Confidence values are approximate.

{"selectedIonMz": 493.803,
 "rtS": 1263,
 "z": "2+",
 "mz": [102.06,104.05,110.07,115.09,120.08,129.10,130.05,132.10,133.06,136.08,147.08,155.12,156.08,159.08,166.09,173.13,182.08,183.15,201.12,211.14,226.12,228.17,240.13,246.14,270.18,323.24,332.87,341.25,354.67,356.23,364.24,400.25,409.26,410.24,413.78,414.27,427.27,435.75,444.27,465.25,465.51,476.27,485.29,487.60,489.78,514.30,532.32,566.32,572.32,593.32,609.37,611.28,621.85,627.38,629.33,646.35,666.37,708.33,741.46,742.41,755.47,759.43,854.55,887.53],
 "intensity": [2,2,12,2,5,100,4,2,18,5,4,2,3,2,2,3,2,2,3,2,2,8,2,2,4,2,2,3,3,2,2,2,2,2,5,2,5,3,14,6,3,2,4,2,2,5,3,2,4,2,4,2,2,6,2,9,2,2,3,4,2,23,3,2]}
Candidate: VKLNKASIN
Assignment confidence: 0.98
Elemental formula: C43H79N13O13
Share of listed intensity explained: 33%
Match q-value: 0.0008
Organism: Homo sapiens
Observed mass: 985.591 Da
Marked peaks: 133.06 y1; 246.14 y2; 646.35 y6; 759.43 y7; 887.53 y8; 444.27 y8²⁺; 228.17 b2; 341.25 b3; 741.46 b7; 854.55 b8; 514.30 y5-H2O; 629.33 y6-NH3; 742.41 y7-NH3; 435.75 y8-NH3²⁺; 211.14 b2-NH3; 323.24 b3-H2O; 485.29 parent-NH3²⁺; 356.23 KLN internal; 400.25 KASI internal

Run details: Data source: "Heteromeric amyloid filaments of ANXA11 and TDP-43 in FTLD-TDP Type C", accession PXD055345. Taxon: Homo sapiens. Sample details: material: prefrontal cortex, sarkosyl-insoluble filament extract; clinical group: FTLD-TDP type C; extract: sarkosyl-insoluble, chymotrypsin digest; fraction: 3. For digestion, chymotrypsin was used. Acquisition details: instrument Q Exactive Plus, fragmentation HCD.